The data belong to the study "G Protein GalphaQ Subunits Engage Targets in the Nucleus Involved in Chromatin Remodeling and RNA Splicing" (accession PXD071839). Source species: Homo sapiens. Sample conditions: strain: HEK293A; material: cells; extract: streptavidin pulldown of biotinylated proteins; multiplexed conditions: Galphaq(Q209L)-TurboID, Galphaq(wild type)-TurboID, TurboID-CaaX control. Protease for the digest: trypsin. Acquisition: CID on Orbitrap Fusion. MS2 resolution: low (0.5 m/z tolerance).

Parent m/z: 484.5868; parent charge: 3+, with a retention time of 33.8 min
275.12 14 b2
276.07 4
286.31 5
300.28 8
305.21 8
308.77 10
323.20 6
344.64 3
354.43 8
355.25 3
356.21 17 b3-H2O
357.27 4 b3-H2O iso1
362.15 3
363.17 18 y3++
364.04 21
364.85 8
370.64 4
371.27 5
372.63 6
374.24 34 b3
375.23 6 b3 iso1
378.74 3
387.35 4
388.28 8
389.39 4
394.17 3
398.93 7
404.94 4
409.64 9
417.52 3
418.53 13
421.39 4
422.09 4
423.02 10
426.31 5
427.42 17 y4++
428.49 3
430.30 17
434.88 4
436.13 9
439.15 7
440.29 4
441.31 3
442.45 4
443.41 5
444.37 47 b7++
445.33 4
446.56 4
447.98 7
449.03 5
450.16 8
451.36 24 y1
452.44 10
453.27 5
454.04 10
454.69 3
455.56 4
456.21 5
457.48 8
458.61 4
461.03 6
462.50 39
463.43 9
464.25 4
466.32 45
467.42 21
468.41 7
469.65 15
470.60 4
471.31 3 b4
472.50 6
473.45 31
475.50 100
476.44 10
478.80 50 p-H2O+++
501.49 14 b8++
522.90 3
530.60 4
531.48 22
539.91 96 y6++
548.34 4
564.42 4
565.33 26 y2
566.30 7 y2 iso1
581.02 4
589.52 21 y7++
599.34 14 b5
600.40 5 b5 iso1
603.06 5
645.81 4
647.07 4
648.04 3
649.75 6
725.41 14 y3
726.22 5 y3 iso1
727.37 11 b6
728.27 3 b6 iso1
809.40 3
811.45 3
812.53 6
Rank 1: HHVPQQC[Carbamidomethyl]NK[TMTpro], almost certain, 99%
Mods: carbamidomethylation on C7 and a TMTpro tag on K9 | Elemental formula: C55[13C]7H99N19[15N]2O17S | Mass error: -2.6 ppm | Intensity explained: 39% | Cleavages seen: 7 of 8 | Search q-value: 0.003 | From protein: Dual E2 ubiquitin-conjugating enzyme/E3 ubiquitin-protein ligase BIRC6 (BIRC6, Q9NR09) | Location: 3667-3675 | Measured neutral mass: 1450.739 Da